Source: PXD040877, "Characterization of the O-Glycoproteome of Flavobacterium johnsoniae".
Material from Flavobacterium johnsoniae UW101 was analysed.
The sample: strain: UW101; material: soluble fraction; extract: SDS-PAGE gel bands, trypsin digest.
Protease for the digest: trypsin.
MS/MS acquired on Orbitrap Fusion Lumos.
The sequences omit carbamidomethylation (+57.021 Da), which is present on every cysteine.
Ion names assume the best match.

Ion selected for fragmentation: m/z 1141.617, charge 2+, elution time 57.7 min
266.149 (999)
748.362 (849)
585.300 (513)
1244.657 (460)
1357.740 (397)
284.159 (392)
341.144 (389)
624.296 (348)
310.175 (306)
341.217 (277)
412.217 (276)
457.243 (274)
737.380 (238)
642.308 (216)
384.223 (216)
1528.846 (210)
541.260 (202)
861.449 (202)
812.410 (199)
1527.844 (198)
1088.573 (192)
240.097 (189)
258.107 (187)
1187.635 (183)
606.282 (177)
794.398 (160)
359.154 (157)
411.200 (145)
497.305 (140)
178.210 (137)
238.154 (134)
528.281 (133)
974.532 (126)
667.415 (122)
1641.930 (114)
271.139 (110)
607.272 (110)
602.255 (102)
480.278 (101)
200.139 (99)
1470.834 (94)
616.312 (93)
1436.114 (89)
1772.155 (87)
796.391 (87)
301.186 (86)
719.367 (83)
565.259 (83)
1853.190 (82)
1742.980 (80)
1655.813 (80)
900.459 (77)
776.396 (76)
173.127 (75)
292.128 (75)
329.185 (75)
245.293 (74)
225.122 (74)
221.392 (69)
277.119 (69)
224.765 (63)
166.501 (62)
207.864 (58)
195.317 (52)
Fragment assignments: 310.175 -> y2 | 457.243 -> y3 | 528.281 -> y4 | 585.300 -> y5 | 748.362 -> y6 | 861.449 -> y7 | 974.532 -> y8 | 1088.573 -> y9 | 1187.635 -> y10 | 1244.657 -> y11 | 1357.740 -> y12 | 1470.834 -> y13 | 1527.844 -> y14 | 284.159 -> b2 | 412.217 -> b3 | 541.260 -> b4 | 642.308 -> b5 | 812.410 -> b7 | 266.149 -> b2-H2O | 624.296 -> b5-H2O | 737.380 -> b6-H2O | 794.398 -> b7-H2O | 384.223 -> a3 | 240.097 -> int(QE-H2O) | 258.107 -> int(QE) | 271.139 -> int(GVN) | 292.128 -> int(YGA) | 341.144 -> int(QET-H2O) | 341.217 -> int(NLI) | 359.154 -> int(QET) | 1528.846 -> y14 iso1
Rank 1: [Acetyl]-LQQETLGILGVNLIYGAFYK
Confidence in the match: fairly high
Alternatives: none close
PTMs: acetylation on the N-terminus
Molecular formula: C108H168N24O30
Theoretical neutral mass: 2281.2358 Da
Bonds covered: 17 of 19
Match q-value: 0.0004
Taxon: Flavobacterium johnsoniae